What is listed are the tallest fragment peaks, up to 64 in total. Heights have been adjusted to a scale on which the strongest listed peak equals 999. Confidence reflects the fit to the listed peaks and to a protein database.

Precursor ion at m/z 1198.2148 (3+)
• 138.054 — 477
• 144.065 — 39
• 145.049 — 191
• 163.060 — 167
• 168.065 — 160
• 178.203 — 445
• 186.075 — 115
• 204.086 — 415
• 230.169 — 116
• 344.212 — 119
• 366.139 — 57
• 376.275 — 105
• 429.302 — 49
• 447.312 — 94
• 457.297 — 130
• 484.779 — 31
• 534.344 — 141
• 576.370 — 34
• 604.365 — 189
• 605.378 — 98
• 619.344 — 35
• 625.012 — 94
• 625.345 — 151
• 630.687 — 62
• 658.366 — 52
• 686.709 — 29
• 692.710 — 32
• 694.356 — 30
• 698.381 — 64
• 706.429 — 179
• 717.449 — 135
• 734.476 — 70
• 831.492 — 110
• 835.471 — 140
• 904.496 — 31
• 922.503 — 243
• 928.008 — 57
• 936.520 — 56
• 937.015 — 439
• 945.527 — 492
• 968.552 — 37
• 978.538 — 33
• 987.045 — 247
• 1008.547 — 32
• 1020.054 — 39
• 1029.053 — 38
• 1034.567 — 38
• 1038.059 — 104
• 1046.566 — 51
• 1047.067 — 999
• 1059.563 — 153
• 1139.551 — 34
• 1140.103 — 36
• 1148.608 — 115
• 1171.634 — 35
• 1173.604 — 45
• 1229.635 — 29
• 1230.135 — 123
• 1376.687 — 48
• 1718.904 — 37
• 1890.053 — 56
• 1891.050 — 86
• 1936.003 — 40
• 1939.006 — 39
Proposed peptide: [TMT6plex]-NLFLN[Glycan:HexNAc2Hex8]HSETASAK[TMT6plex] (good)
Formula: C142[13C]8H244N22[15N]2O75
Calculated mass: 3591.6226 Da
Precursor mass error: -0.0 ppm
Cleavages seen: 12 of 12
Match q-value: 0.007
Protein: Haptoglobin (Hp, Q61646)
Species: Mus musculus
Identified fragments: 138.05: HexNAc fragment oxonium, 144.07: HexNAc fragment oxonium, 168.07: HexNAc-2H2O oxonium, 186.08: HexNAc-H2O oxonium, 204.09: HexNAc oxonium, 230.17: intact tag, 344.21: b1, 366.14: HexHexNAc oxonium, 376.28: y1, 429.30: a2, 447.31: y2, 457.30: b2, 484.78: b6^2, 534.34: y3, 576.37: a3, 604.37: b3, 605.38: y4, 630.69: Y0^3, 698.38: Y1^3, 706.43: y5, 717.45: b4, 831.49: b5, 835.47: y6, 904.50: y7-H2O, 922.50: y7, 945.53: Y0^2, 968.55: b6, 1047.07: Y1^2, 1059.56: y8, 1148.61: Y2^2, 1173.60: y9, 1229.64: Y3^2, 1890.05: Y0, 1891.05: Y0 isotope

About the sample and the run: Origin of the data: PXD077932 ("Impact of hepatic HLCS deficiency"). Sampled organism(s): Mus musculus. Sample conditions: run type: fraction series; material: liver; genotype: Hlcs floxed; time: 24 h fasted; tmt mix: eGFP-injected control and iCre-injected Hlcs liver knockout; fraction: 7. Proteins were cut into peptides with trypsin. For these measurements the instrument was Orbitrap Fusion Lumos and fragmentation was done by HCD.